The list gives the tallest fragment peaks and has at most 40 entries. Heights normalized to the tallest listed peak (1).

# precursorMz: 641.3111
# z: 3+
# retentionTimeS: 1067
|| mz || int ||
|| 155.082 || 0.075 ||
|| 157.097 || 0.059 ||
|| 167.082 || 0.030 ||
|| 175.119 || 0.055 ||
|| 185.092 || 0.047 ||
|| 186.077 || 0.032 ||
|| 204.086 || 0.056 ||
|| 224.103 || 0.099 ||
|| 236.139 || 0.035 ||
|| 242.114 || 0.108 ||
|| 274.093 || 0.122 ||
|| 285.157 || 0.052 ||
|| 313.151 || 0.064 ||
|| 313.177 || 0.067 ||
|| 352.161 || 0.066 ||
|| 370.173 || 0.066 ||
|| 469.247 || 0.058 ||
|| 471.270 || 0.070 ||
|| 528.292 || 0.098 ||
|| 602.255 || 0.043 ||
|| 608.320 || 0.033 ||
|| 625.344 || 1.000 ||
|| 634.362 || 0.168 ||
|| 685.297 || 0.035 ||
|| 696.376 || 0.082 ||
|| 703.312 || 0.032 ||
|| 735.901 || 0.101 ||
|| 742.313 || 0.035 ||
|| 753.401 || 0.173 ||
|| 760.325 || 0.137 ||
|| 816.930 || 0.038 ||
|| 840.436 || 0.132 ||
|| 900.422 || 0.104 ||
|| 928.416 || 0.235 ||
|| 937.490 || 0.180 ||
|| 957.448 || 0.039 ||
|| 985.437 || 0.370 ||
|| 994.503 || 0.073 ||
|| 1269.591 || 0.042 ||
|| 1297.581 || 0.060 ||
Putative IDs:
1. SGDRGETGPAGPSGAPGPAGAR - 99%
Calculated mass: 1920.9038 Da
Mass error: +4.0 ppm
Backbone bonds with an ion: 11 of 21
Measured neutral mass: 1920.911 Da
Order taken from the database: S1-E6, T7-G8, P9-A10, P18-A21
Annotation: 155.082 int. GP; 157.097 int. PS-CO; 167.082 int. PS-H2O; 175.119 y1; 185.092 int. PS; 224.103 int. GPS-H2O; 236.139 y5++; 242.114 int. GPS; 313.151 int. AGPS; 313.177 y7++; 469.247 y11++; 471.270 y5; 528.292 y6; 602.255 b6; 608.320 y7-NH3; 625.344 y7; 685.297 b7-H2O; 696.376 y8; 742.313 b8-H2O; 753.401 y9; 760.325 b8; 840.436 y10; 900.422 a10; 928.416 b10; 937.490 y11; 957.448 a11; 985.437 b11; 994.503 y12; 1269.591 a15; 1297.581 b15

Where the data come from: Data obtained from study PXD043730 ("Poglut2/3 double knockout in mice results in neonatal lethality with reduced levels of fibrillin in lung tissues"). The sample analysed here came from Mus musculus. Protease used: trypsin. Instrument: Q Exactive, HCD.